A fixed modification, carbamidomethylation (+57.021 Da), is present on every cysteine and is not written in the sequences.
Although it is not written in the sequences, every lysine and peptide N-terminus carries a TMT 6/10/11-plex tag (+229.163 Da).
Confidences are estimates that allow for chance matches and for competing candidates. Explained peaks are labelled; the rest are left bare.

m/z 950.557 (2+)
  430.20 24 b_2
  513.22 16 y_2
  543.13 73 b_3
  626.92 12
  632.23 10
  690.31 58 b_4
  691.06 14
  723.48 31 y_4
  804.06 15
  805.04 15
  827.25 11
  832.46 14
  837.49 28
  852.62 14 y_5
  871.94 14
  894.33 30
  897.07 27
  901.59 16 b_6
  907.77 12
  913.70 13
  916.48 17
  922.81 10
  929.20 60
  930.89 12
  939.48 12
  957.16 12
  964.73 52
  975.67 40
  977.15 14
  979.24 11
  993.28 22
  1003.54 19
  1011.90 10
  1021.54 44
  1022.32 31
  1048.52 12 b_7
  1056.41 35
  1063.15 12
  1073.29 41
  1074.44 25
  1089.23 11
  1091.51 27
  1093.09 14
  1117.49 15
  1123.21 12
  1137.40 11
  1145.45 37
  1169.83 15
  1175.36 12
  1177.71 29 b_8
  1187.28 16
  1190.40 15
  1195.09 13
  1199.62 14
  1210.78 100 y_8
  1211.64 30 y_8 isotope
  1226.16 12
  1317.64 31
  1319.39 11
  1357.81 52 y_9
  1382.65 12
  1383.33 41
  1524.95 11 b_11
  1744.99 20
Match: SLIFPNFEPLHK (confident, 99%)
PTMs: only the fixed ones; Matched intensity: 31%; Bonds covered: 8 of 11; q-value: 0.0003; Protein match: FERM, ARHGEF and pleckstrin domain-containing protein 1 (FARP1, Q9Y4F1); Observed mass: 1899.099 Da; Order taken from the database: S1-L2, P5-N6, P9-L10

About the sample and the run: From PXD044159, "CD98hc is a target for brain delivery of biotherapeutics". The sample was prepared from Homo sapiens. Protease used: trypsin. The instrument in this experiment was Orbitrap Fusion; ions were fragmented by CID. Fragment masses are of low resolution, good to about 0.5 m/z.